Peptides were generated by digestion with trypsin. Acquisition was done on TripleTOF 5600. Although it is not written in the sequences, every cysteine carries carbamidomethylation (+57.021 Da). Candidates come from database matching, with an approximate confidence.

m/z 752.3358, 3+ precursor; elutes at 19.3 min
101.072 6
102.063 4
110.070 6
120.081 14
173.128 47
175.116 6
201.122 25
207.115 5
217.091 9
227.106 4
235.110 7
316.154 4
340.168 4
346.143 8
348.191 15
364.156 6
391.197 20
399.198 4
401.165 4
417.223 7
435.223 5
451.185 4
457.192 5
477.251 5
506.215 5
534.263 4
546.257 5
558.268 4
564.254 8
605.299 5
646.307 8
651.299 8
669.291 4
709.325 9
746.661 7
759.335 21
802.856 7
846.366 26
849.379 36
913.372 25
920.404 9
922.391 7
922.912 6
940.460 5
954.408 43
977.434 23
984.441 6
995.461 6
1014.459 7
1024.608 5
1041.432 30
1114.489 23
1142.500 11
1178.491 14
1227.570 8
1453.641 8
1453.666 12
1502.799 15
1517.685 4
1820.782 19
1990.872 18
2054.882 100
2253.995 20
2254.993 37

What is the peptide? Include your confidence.
TVFSESSPELHGAPM(+15.99)YDSER
Probability: 0.99

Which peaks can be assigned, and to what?
immonium H = 110.070, immonium F = 120.081, a2 = 173.128, y1 = 175.116, b2 = 201.122, internal-FS-CO = 207.115, internal-FS = 235.110, b3 = 348.191, y3 = 391.197, internal-ESSP = 401.165, b4 = 435.223, internal-FSES = 451.185, y7^2 = 457.192, y4 = 506.215, b5-H2O = 546.257, b6 = 651.299, y5 = 669.291, p-NH3^3 = 746.661, y13^2 = 759.335, y14^2 = 802.856, y15^2 = 846.366, y7-CH4SO = 849.379, y7 = 913.372, y17^2 = 954.408, y9-CH4SO = 977.434, y9 = 1041.432, y10-CH4SO = 1114.489, y10 = 1178.491, y11-CH4SO = 1227.570, y13-CH4SO = 1453.666, y13 = 1517.685, y16 = 1820.782, y18-CH4SO = 1990.872, y18 = 2054.882, p = 2254.993